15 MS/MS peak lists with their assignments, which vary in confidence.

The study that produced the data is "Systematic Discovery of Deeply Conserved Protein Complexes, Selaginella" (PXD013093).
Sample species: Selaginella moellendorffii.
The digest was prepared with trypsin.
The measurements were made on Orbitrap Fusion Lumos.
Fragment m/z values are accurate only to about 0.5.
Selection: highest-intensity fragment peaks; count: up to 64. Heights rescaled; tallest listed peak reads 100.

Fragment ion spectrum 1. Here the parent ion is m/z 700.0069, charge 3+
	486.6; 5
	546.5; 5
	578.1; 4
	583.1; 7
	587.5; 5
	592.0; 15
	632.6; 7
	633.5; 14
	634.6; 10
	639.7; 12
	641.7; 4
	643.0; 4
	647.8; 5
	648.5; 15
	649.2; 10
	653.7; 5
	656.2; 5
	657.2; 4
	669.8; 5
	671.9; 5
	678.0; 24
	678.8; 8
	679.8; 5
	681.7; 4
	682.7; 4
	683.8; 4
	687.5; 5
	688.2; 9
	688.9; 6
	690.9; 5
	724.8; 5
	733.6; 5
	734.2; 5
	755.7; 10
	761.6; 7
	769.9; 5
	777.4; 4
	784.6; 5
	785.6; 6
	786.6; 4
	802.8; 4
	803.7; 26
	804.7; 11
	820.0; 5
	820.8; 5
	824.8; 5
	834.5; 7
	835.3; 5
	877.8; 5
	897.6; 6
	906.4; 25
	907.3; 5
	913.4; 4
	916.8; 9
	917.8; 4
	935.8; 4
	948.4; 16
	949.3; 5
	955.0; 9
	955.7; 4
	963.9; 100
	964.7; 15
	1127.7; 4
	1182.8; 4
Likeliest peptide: TADGDEGGTHQLIVASINN(deam)GK 80%; or TADGDEGGTHQLIVASIN(deam)NGK 10%
Same sequence; the site is what is uncertain.
Labelled peaks (top candidate): y5 = 546.5, y6 = 633.5, y8 = 803.7, y9 = 916.8, y15++ = 755.7, y17++ = 877.8, y18++ = 906.4, y19++ = 963.9, b12 = 1182.8, b12++ = 592.0, b15++ = 733.6, b19++ = 948.4, y8-H2O = 785.6, b13-H2O++ or y12-NH3++ = 639.7, y8 isotope = 804.7, y9 isotope = 917.8

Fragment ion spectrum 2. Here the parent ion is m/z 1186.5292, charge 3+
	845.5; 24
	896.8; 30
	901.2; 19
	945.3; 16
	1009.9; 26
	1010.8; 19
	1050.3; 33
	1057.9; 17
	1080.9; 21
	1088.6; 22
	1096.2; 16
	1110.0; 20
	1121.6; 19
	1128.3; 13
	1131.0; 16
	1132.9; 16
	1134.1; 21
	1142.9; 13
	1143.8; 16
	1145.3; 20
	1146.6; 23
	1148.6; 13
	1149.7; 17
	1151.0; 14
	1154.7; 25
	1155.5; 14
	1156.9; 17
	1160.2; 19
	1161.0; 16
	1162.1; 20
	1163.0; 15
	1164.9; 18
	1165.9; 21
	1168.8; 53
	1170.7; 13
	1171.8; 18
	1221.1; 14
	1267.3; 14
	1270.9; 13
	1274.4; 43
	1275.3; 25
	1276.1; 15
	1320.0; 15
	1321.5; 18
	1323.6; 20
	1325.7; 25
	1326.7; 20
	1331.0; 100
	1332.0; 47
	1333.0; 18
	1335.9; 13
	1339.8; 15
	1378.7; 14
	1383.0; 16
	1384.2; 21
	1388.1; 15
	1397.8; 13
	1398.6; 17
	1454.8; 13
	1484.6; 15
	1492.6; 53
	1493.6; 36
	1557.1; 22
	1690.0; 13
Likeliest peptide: none found

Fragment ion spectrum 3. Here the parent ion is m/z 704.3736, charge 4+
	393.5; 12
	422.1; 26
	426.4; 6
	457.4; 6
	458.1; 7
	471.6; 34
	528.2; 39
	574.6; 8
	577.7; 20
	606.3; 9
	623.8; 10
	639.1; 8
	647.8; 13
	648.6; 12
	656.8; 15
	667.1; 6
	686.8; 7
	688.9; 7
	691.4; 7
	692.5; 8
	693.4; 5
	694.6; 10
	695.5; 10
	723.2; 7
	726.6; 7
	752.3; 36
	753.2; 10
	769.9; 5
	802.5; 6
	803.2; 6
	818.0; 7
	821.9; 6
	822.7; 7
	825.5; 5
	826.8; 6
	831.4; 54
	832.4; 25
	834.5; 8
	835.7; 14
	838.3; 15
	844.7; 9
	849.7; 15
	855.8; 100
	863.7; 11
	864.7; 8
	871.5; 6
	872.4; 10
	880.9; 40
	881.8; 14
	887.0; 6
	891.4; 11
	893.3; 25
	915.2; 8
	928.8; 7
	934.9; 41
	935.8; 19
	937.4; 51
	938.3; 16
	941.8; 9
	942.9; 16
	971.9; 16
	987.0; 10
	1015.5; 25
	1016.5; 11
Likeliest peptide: HILN(deam)LGHGVLVGTPEENVAHFFEVGK 30%; or HILNLGHGVLVGTPEEN(deam)VAHFFEVGK 25%
Same sequence; the site is what is uncertain.
Labelled peaks (top candidate): y13++ = 752.3, y14++ = 802.5, y15++ = 831.4, y16++ = 880.9, y17++ = 937.4, y18++ = 987.0, y24+++ = 855.8, y25+++ = 893.3, b9++ = 471.6, b10++ = 528.2, b12++ = 606.3, b13++ = 656.8, b15++ = 769.9, b16++ = 834.5, b17++ = 891.4, b23+++ = 838.3, y9-H2O or y19++ = 1015.5

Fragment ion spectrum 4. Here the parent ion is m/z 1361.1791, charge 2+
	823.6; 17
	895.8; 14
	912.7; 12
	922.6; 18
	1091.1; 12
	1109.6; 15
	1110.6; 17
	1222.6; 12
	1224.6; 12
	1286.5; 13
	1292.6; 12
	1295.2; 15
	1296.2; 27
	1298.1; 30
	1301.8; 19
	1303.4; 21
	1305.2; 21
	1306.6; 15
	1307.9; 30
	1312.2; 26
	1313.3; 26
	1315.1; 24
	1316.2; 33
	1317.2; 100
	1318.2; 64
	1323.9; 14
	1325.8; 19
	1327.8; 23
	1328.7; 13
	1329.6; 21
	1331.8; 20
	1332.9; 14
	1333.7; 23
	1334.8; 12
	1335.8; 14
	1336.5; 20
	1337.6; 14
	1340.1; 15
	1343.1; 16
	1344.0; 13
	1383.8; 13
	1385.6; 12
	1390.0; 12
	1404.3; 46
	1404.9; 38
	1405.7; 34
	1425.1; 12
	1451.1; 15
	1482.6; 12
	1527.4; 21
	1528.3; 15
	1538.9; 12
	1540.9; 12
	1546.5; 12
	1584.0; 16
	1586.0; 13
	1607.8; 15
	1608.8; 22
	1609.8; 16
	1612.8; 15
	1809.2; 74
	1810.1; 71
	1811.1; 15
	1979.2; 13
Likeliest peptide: VDANLSAAGLPQTNFDAIVSADVFER selected as M+1 45%
Labelled peaks: y7 = 823.6, y8 = 922.6, y13 = 1482.6, y14 = 1584.0, y16 = 1809.2, b10 = 912.7, a12 = 1109.6, y16 isotope = 1810.1

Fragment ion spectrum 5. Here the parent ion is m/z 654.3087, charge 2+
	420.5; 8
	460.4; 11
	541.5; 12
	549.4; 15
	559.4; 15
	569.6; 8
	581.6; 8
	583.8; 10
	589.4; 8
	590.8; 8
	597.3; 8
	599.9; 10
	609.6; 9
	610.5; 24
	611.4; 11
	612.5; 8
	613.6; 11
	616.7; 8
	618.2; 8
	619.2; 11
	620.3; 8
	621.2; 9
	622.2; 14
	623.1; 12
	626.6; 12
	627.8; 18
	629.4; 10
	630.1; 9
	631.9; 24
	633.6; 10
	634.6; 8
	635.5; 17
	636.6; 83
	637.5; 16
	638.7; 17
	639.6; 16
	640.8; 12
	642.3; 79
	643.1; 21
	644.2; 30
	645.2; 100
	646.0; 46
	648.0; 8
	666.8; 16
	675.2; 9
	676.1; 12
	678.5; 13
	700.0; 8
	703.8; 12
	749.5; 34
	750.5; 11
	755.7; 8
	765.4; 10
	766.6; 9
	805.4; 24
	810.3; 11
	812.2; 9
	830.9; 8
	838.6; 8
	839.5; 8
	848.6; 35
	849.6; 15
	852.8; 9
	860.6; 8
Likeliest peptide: GTSDVVAETEGSR 40%
Labelled peaks: y5 = 549.4, y6 = 678.5, y7 = 749.5, y8 = 848.6, b5 = 460.4, b6 = 559.4, b9 = 860.6, b6-H2O = 541.5, precursor-H2O++ = 645.2, y7 isotope = 750.5, y8 isotope = 849.6

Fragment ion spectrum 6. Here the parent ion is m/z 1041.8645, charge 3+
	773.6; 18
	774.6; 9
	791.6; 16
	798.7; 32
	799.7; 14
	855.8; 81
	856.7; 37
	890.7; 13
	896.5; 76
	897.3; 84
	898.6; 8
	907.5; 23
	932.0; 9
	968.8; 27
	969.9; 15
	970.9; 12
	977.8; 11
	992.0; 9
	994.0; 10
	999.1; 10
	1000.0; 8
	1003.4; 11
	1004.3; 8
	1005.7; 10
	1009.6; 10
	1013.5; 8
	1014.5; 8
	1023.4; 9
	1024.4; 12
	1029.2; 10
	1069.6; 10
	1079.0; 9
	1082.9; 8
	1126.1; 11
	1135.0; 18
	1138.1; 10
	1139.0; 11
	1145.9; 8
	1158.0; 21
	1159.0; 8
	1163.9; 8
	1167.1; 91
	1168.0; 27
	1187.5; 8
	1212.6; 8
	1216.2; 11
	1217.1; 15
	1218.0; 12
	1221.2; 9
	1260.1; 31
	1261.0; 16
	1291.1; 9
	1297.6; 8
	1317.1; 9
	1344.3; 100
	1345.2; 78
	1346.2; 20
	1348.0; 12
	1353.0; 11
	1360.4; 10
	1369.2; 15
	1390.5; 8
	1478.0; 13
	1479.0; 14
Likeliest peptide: GGTEFLSVGPM(ox)FLLDEQTSEIGPTNVVLR selected as M+1 75%; or GGTEFLSVGPM(ox)FLLDEQ(deam)TSEIGPTNVVLR 10%
The extra dalton could be deamidation or an isotope peak.
Labelled peaks (top candidate): y7 = 798.7, y9 = 968.8, y23++ = 1260.1, b8 = 791.6, b13 = 1353.0, b21++ = 1135.0, b26++ = 1369.2, b8-H2O = 773.6, y8 or b16++ = 855.8, b8-H2O isotope = 774.6, y7 isotope = 799.7, y9 isotope = 969.9

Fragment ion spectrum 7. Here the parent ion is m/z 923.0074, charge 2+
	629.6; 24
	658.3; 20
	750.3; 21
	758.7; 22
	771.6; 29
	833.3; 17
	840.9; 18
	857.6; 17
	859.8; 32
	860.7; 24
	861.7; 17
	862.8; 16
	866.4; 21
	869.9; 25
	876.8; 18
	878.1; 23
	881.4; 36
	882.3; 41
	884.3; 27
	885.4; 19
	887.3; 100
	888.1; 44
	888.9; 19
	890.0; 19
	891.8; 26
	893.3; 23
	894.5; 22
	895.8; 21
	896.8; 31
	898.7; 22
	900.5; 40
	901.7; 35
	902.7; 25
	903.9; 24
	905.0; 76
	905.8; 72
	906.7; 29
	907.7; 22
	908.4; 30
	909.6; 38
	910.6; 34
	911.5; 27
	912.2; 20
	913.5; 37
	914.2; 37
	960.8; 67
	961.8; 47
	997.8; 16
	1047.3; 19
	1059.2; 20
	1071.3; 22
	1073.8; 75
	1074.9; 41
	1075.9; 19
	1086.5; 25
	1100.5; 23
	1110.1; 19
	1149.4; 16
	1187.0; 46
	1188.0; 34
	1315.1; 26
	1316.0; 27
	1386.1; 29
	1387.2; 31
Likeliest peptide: SEEIAQLITTESGKPIK selected as M+1 99%
Labelled peaks: y6 = 629.6, y7 = 758.7, y8 = 859.8, y9 = 960.8, y10 = 1073.8, y11 = 1187.0, y12 = 1315.1, y13 = 1386.1, y14++ = 750.3, b7 = 771.6, y12++ or b6 = 658.3, precursor-H2O++ = 913.5, y9 isotope = 961.8, y10 isotope = 1074.9, y11 isotope = 1188.0, y12 isotope = 1316.0, y13 isotope = 1387.2

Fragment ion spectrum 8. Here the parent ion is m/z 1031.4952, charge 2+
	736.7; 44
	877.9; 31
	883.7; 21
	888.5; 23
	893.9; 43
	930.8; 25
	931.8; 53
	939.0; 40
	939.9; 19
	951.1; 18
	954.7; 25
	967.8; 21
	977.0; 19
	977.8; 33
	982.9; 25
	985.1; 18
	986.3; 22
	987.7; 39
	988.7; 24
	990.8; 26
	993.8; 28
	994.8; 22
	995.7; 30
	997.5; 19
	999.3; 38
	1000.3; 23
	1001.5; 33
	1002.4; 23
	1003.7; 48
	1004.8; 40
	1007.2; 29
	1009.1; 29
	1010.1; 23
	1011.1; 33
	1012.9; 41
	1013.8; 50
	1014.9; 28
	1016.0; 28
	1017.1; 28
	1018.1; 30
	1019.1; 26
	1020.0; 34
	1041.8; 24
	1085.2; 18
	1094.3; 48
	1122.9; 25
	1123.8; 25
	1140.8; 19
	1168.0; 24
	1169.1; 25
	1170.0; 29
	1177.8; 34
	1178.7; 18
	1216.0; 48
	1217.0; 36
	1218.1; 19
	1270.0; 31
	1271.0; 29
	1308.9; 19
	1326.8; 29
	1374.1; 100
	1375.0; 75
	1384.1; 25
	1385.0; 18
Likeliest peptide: TVFW(diox)IDQVSAM(ox)PVETYK 35%
Labelled peaks: y15++ = 931.8

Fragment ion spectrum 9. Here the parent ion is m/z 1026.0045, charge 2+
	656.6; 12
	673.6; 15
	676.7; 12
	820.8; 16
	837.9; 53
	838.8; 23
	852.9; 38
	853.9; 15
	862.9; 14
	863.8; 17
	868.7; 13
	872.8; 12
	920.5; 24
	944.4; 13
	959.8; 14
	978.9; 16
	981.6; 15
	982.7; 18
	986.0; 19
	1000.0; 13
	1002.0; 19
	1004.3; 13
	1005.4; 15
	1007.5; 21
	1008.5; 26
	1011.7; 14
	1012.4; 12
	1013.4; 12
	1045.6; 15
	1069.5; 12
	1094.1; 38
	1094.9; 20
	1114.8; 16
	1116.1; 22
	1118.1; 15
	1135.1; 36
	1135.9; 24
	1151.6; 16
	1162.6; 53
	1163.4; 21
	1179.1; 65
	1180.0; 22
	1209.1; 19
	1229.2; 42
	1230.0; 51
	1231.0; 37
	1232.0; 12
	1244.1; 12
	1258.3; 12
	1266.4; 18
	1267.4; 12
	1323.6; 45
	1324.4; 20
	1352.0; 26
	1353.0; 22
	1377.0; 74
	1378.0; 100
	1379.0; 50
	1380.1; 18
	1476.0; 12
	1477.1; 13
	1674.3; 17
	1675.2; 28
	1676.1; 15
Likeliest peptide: GFGNPTVFDNSYYDVLLK selected as M+2 50%
Labelled peaks: y9 = 1114.8, y10 = 1230.0, y11 = 1377.0, y12 = 1476.0, y14 = 1674.3, y14++ = 837.9, b7 = 673.6, b8 = 820.8, b7-NH3 = 656.6, y10 isotope = 1231.0, y12 isotope = 1477.1

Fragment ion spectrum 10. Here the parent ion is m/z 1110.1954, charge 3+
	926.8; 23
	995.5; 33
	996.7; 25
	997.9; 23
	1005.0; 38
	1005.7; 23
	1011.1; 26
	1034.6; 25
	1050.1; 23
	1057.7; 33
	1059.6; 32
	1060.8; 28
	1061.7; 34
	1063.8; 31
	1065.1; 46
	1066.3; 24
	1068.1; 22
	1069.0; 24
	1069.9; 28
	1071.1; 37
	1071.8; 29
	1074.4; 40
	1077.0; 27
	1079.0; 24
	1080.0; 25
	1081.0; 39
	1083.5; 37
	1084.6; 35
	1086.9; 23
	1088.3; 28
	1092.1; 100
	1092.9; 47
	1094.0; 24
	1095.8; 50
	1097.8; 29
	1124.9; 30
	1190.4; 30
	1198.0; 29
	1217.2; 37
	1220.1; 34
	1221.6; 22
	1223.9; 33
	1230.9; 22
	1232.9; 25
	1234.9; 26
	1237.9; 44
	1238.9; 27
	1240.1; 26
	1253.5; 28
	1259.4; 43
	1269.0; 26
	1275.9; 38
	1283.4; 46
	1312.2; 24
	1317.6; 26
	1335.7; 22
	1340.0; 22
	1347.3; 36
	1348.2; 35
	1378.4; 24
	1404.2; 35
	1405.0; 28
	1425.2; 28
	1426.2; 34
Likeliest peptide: no confident match

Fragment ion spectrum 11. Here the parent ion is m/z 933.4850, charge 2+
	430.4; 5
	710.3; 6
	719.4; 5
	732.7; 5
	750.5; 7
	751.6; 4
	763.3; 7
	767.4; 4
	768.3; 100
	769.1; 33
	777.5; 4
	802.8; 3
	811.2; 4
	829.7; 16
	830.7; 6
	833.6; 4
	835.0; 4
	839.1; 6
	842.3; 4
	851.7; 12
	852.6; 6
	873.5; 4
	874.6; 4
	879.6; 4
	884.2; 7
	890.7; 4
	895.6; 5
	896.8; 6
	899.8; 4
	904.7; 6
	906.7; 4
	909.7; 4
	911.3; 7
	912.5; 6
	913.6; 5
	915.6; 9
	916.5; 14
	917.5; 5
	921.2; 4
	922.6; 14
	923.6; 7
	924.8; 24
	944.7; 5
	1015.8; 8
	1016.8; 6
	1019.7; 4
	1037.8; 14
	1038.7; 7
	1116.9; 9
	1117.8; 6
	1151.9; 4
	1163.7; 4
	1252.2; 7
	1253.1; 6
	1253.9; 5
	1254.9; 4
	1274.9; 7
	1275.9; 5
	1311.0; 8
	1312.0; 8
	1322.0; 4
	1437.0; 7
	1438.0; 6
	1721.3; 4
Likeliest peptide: LAEELGHTAN(deam)NGLDIAVK 85%; or LAEELGHTANN(deam)GLDIAVK 15%
Same sequence; the site is what is uncertain.
Labelled peaks (top candidate): y4 = 430.4, y8 = 829.7, y9 = 944.7, y10 = 1015.8, y11 = 1116.9, y13 = 1311.0, b7 = 750.5, b8 = 851.7, b9 = 922.6, b10 = 1037.8, b11 = 1151.9, b13 = 1322.0, b14 = 1437.0, y15-H2O++ = 768.3, b7-H2O = 732.7, b8-H2O = 833.6, b9-H2O = 904.7, b10-H2O = 1019.7, precursor-H2O++ = 924.8, b7 isotope = 751.6, y8 isotope = 830.7, b8 isotope = 852.6, b9 isotope = 923.6, y10 isotope = 1016.8, b10 isotope = 1038.7, y11 isotope = 1117.8, y13 isotope = 1312.0, b14 isotope = 1438.0

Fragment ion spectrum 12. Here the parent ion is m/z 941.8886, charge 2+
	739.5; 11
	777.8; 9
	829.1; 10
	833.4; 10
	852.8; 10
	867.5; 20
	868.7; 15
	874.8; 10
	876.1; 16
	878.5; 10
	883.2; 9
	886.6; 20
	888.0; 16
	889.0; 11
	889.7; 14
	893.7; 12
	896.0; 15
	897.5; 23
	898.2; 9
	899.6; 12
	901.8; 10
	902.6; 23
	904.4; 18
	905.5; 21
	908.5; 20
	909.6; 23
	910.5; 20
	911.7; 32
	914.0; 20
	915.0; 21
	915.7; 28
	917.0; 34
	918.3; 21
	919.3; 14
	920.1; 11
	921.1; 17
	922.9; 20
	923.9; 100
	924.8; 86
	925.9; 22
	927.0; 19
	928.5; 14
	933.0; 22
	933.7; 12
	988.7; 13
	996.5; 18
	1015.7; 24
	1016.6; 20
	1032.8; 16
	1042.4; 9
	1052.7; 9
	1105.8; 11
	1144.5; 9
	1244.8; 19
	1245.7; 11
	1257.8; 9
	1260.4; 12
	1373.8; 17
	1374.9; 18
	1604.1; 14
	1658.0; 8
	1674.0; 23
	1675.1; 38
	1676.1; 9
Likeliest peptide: AHANDENDEFNFESSR selected as M+1 99%
Labelled peaks: y6 = 739.5, y7 = 886.6, y8 = 1015.7, y10 = 1244.8, y11 = 1373.8, y14 = 1674.0, b8 = 867.5, b9 = 996.5, b11 = 1257.8, y8 isotope = 1016.6, y10 isotope = 1245.7, y11 isotope = 1374.9

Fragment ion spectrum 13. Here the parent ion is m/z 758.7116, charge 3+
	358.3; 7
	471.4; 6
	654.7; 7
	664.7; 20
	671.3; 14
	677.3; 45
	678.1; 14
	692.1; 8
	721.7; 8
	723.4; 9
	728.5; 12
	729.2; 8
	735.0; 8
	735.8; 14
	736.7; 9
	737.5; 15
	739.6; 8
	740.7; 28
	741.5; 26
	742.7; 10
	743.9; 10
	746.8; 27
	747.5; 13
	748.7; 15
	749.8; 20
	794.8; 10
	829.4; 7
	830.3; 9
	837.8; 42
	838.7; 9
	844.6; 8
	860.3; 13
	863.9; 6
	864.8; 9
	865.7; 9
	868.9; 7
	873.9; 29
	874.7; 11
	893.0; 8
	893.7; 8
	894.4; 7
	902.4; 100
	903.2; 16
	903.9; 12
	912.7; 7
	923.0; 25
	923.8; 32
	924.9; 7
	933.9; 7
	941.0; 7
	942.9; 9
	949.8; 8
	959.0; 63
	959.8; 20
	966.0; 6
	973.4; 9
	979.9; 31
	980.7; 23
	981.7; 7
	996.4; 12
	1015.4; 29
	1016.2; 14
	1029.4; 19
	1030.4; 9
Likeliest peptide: DELLEM(ox)ANDLFHNVEAGVLK selected as M+1 40%; or DELLEM(ox)AN(deam)DLFHNVEAGVLK 40%
The extra dalton could be deamidation or an isotope peak.
Labelled peaks (top candidate): y13++ = 728.5, y15++ = 837.8, y16++ = 902.4, y17++ = 959.0, y18+++ = 677.3, b4 = 471.4, y16-H2O++ = 893.0, b9-H2O = 1029.4, b9-H2O isotope = 1030.4

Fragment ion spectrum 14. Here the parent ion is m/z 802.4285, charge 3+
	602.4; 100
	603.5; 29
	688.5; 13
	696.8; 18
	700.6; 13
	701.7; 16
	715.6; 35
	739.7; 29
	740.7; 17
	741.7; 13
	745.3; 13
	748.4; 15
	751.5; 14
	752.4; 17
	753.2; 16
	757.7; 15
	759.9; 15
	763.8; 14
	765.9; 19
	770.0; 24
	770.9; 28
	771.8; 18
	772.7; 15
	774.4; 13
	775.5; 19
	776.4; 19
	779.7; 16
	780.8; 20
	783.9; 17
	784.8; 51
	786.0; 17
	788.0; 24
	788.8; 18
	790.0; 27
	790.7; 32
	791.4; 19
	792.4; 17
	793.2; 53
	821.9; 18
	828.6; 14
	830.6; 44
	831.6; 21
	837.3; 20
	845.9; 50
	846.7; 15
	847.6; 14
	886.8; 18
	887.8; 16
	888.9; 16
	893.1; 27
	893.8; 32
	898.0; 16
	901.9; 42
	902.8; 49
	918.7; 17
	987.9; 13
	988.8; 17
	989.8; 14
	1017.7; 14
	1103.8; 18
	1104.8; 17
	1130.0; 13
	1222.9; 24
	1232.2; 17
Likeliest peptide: KVATLLLFTANEDSADLPTQEK selected as M+1 95%
Labelled peaks: y5 = 602.4, y6 = 715.6, y7 = 830.6, y9 = 988.8, y10 = 1103.8, b7 = 739.7, b8 = 886.8, b16++ = 845.9, b17++ or y8 = 901.9, b21++ or y21-H2O++ = 1130.0, y5 isotope = 603.5, b7 isotope = 740.7, y7 isotope = 831.6

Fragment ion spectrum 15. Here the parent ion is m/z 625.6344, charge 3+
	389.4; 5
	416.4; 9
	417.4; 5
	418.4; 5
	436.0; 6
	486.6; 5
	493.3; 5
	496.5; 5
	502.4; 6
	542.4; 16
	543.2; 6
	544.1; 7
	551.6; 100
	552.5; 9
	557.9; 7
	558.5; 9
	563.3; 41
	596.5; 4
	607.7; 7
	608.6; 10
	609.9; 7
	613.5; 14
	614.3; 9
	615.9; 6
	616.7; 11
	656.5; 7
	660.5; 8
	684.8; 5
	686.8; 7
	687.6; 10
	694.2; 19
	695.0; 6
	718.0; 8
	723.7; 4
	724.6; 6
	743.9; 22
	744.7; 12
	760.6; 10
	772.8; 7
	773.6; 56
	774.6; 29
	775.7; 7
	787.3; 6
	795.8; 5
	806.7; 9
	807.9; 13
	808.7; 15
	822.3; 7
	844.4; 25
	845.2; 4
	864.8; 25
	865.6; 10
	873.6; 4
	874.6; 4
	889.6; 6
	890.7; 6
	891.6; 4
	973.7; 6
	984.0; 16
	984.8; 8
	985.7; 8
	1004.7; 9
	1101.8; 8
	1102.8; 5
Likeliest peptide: YHFPDLPDEEELEIK selected as M+1 99%
Labelled peaks: y3 = 389.4, y4 = 502.4, y6 = 760.6, y7 = 889.6, y8 = 1004.7, y9 = 1101.8, y9++ = 551.6, b5 = 660.5, b6 = 773.6, b7++ = 436.0, b8++ = 493.3, b9++ = 557.9, b13++ = 807.9, b14++ = 864.8, y9-H2O++ = 542.4, y5-H2O or b10-H2O++ = 613.5, b6 isotope = 774.6, y9 isotope = 1102.8